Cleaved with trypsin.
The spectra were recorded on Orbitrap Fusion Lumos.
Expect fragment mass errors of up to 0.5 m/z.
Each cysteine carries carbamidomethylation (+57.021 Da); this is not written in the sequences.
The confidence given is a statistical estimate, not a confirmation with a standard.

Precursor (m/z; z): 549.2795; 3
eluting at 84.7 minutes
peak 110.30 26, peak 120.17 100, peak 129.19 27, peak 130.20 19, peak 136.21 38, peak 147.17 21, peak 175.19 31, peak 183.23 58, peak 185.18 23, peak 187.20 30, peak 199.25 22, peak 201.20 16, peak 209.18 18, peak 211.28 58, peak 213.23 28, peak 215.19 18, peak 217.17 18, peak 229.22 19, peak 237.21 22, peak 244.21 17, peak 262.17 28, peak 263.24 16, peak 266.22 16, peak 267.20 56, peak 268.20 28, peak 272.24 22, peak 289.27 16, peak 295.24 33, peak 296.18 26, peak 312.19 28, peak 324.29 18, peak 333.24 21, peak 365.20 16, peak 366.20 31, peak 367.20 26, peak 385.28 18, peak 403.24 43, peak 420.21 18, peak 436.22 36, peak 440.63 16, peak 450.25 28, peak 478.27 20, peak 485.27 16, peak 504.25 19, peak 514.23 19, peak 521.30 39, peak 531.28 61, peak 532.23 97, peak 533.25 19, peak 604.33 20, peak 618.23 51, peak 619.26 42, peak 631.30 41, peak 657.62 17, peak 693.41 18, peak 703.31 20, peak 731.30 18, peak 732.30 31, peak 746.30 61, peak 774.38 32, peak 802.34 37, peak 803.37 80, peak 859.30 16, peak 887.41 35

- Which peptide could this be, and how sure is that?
    FNPDVLTLDVEMPR (0.99)

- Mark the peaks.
    175.19 y1
  272.24 y2
  403.24 y3
  532.23 y4
  631.30 y5
  746.30 y6
  859.30 y7
  262.17 b2
  514.23 y4-H2O
  385.28 b7-H2O++ or y3-H2O
  120.17 Imm-F
  533.25 y4 isotope

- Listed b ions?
  b2.

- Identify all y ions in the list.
  y1, y2, y3, y4, y5, y6 and y7.

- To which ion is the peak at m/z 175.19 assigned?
  That's y1 at m/z 175.19, in other words the last residue (R), charge 1+.